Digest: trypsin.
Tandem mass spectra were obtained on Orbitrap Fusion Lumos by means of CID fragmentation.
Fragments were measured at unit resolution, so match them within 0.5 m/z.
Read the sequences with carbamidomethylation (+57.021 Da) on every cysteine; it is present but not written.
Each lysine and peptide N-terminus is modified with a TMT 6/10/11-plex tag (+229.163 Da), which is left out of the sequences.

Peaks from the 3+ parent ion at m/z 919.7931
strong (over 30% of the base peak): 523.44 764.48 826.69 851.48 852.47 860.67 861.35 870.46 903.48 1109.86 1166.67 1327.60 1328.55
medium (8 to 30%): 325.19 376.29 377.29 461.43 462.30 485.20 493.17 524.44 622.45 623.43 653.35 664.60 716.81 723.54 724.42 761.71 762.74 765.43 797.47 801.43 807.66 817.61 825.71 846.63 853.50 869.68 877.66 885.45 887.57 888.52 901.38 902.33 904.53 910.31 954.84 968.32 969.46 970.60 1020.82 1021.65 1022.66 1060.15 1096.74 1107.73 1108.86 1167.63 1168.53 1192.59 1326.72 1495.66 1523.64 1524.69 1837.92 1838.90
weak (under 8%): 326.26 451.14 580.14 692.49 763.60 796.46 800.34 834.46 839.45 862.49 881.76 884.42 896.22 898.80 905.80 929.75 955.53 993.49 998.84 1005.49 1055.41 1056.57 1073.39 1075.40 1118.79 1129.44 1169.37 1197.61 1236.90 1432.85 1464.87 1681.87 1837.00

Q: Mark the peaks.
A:
376.29 y(1)
461.43 y(6)++
523.44 y(2)
524.44 y(2) 13C
622.45 y(3)
716.81 y(11)++
723.54 y(4)
724.42 y(4) 13C
764.48 b(5)
765.43 b(5) 13C
796.46 y(12)++
807.66 y(5)-NH3
851.48 b(6)
852.47 b(6) 13C
860.67 b(14)-H2O++
869.68 b(14)++
905.80 y(14)++
1020.82 y(7)
1021.65 y(7) 13C
1107.73 y(8)
1108.86 y(8) 13C
1166.67 b(9)
1167.63 b(9) 13C
1326.72 b(10)
1837.00 b(15)

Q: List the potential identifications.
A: SCSEASPSMCPVQSVPTTVFK
Probability: 0.99

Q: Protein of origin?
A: Lysine-specific demethylase 3A (KDM3A, Q9Y4C1), residues 278 to 298.